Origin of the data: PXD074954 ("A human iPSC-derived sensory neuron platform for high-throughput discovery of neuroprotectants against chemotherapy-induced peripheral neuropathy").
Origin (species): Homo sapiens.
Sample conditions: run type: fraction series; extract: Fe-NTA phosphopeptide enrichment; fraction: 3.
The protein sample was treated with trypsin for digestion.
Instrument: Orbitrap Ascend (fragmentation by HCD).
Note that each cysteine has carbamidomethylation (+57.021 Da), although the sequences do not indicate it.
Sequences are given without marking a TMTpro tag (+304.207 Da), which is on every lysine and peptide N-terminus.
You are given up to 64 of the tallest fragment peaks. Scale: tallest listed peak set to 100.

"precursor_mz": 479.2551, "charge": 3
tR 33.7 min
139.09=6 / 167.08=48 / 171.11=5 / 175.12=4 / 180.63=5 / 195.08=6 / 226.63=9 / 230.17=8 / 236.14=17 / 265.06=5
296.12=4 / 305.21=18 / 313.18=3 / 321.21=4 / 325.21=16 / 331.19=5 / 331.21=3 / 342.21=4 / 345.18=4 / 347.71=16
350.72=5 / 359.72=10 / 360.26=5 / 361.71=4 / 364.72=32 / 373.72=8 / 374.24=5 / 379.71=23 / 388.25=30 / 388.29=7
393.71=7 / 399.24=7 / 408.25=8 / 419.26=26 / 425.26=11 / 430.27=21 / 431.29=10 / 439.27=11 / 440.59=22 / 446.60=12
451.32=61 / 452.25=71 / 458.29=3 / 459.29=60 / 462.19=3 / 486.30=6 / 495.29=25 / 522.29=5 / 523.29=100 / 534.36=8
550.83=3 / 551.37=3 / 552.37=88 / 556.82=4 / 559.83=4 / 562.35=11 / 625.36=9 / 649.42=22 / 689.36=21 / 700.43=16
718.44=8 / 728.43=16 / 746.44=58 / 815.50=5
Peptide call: M(ox)APS(ph)PTK - almost certain, 99%
Theoretical neutral mass: 1434.7439 Da; Precursor error: -0.3 ppm; Bonds covered: 5 of 6; Measured neutral mass: 1434.743 Da; Residues the ladder does not order: P3-S4
Peak labels:
139.09=6 [?] / 167.08=48 [?] / 171.11=5 [?] / 175.12=4 [?] / 180.63=5 [?] / 195.08=6 [?] / 226.63=9 [?] / 230.17=8 [?] / 236.14=17 [?] / 265.06=5 [internal PS(ph)]
296.12=4 [?] / 305.21=18 [intact tag] / 313.18=3 [?] / 321.21=4 [?] / 325.21=16 [y3++] / 331.19=5 [?] / 331.21=3 [?] / 342.21=4 [?] / 345.18=4 [?] / 347.71=16 [?]
350.72=5 [?] / 359.72=10 [y4-H3PO4++] / 360.26=5 [?] / 361.71=4 [?] / 364.72=32 [?] / 373.72=8 [?] / 374.24=5 [?] / 379.71=23 [?] / 388.25=30 [?] / 388.29=7 [?]
393.71=7 [?] / 399.24=7 [?] / 408.25=8 [y5-H3PO4++] / 419.26=26 [?] / 425.26=11 [?] / 430.27=21 [?] / 431.29=10 [?] / 439.27=11 [?] / 440.59=22 [?] / 446.60=12 [prec-H3PO4+++]
451.32=61 [y1] / 452.25=71 [b1] / 458.29=3 [?] / 459.29=60 [b2-CH4SO] / 462.19=3 [?] / 486.30=6 [?] / 495.29=25 [a2] / 522.29=5 [?] / 523.29=100 [b2] / 534.36=8 [y2-H2O]
550.83=3 [?] / 551.37=3 [?] / 552.37=88 [y2] / 556.82=4 [?] / 559.83=4 [?] / 562.35=11 [?] / 625.36=9 [?] / 649.42=22 [y3] / 689.36=21 [b4-H3PO4] / 700.43=16 [?]
718.44=8 [y4-H3PO4] / 728.43=16 [?] / 746.44=58 [?] / 815.50=5 [y5-H3PO4]